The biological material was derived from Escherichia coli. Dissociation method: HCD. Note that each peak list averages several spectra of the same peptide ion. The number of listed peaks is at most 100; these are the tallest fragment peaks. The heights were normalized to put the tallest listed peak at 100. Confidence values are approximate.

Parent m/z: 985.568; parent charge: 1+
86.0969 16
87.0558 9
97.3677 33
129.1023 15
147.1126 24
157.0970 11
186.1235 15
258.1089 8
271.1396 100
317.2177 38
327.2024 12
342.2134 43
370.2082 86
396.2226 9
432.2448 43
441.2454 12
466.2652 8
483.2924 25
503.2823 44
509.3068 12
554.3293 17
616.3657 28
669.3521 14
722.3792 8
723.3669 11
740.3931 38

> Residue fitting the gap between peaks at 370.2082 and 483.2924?
Peak-to-peak difference 113.0842; matches leucine or isoleucine (L/I), residue mass 113.0841.

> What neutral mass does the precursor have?
Applying (m/z − 1.00728) × 1 yields 984.561 Da.

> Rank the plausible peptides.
{"GVNVLADAVK": 0.99}

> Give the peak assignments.
immonium L/I 86.0969 | immonium N 87.0558 | a2 129.1023 | y1 147.1126 | b2 157.0970 | int ADA 258.1089 | b3 271.1396 | y3 317.2177 | int NVL 327.2024 | a4 342.2134 | b4 370.2082 | y4 432.2448 | b5-NH3 466.2652 | b5 483.2924 | y5 503.2823 | b6 554.3293 | y6 616.3657 | b7 669.3521 | b8-H2O 722.3792 | b8-NH3 723.3669 | b8 740.3931

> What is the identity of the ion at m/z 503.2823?
Assignment for m/z 503.2823: y5, i.e. the last 5 residues (ADAVK), charge 1+.

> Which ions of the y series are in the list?
y1, y3, y4, y5 and y6.

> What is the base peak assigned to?
The peak at m/z 271.1396 is b3: the first 3 residues (GVN), charge 1+.

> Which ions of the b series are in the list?
b2, b3, b4, b5, b6, b7 and b8.